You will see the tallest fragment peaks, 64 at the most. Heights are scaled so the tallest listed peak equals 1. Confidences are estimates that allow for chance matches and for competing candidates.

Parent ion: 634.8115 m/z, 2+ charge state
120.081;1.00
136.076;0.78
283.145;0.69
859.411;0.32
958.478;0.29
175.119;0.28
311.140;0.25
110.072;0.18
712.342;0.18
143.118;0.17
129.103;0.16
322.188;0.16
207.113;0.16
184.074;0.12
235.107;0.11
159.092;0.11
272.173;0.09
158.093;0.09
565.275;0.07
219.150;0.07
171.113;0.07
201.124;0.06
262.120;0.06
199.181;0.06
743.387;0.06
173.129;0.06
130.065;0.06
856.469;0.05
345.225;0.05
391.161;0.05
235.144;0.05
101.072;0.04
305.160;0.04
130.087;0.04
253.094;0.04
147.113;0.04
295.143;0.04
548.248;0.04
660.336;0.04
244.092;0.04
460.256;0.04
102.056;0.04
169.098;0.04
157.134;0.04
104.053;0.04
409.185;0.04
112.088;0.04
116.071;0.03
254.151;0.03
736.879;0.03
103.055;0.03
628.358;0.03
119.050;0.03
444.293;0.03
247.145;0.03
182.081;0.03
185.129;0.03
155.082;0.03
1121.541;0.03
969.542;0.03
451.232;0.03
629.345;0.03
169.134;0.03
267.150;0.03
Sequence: FYVFFNEFR
Confidence in the match: confident
Calculated monoisotopic mass: 1267.6026 Da | Precursor error: +4.6 ppm | Share of listed intensity explained: 57% | Species: Neurospora crassa | Residues whose order the peaks leave open: none
Interpreted peaks: 120.081 F immonium, 136.076 Y immonium, 859.411 y6, 958.478 y7, 175.119 y1, 311.140 b2, 712.342 y5, 322.188 y2, 158.093 y1-NH3, 565.275 y4, 219.150 internal VF-CO, 262.120 internal FN, 391.161 internal FNE, 305.160 y2-NH3, 295.143 internal FF, 548.248 y4-NH3, 244.092 internal NE, 102.056 E immonium, 409.185 internal FFN, 112.088 R-NH3 immonium, 247.145 internal VF, 1121.541 y8, 451.232 y3, 267.150 internal FF-CO

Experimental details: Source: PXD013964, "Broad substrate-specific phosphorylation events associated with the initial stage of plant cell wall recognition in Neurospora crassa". Taxonomy: Neurospora crassa. Experimental condition: strain: FGSC 2489; genotype: wild type; medium: Vogel's salts, pre-grown on 2% sucrose; treatment: D-galacturonic acid + L-rhamnose; dose: 1 mM each; time: 2 minute. Protease: trypsin. The experiment used Q Exactive as its mass spectrometer.